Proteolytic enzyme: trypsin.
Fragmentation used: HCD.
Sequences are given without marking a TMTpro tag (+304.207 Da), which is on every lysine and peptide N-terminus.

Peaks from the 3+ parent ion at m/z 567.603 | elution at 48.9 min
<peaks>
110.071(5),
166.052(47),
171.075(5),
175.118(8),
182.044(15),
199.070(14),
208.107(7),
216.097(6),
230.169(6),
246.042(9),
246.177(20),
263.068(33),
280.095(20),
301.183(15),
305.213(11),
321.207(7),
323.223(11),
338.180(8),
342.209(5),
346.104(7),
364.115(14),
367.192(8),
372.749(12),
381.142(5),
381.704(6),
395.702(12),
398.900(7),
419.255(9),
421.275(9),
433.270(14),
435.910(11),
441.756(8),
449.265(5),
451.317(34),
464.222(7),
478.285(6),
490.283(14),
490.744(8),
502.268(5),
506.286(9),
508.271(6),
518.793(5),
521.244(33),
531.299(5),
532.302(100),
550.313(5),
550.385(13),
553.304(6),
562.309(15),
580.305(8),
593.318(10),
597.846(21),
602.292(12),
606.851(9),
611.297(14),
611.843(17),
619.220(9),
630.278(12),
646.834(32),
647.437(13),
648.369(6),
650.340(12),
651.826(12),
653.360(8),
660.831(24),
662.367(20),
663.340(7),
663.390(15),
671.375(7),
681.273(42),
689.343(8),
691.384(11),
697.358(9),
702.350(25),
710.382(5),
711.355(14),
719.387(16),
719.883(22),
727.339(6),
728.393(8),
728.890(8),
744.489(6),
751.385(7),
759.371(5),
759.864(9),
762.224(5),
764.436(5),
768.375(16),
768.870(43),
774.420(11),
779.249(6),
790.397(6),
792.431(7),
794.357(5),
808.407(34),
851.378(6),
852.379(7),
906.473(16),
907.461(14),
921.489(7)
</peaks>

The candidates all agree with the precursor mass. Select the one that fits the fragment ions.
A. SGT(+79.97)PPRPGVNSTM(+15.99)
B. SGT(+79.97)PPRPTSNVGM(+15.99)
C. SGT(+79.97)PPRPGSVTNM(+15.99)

The peptide is SGT(+79.97)PPRPGSVTNM(+15.99) (C). Matching b and y ions: 6 for A, 6 for B and 10 for C.

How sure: 0.95
Assignments:
ion	m/z
b3-H3PO4	532.302
y1	166.052
y2-NH3	263.068
b11-H2O²⁺	702.350
b10²⁺	660.831
b12-H3PO4²⁺ 13C	719.883
y2	280.095
b11-H3PO4²⁺	662.367
b10-H3PO4²⁺	611.843
b12-H3PO4²⁺	719.387
b12²⁺	768.375
b9-H3PO4²⁺	562.309
b9²⁺	611.297
b7-H3PO4²⁺	490.283
y3-NH3	364.115
b11²⁺	711.355
b10-H2O²⁺	651.826
b3	630.278
tag ion	305.213
b12-NH3²⁺	759.864
a2	421.275
b6-H3PO4²⁺	441.756
b6²⁺	490.744
y2-CH4SO	216.097
b12-H2O²⁺	759.371
y3	381.142
b8-H3PO4²⁺	518.793
b2	449.265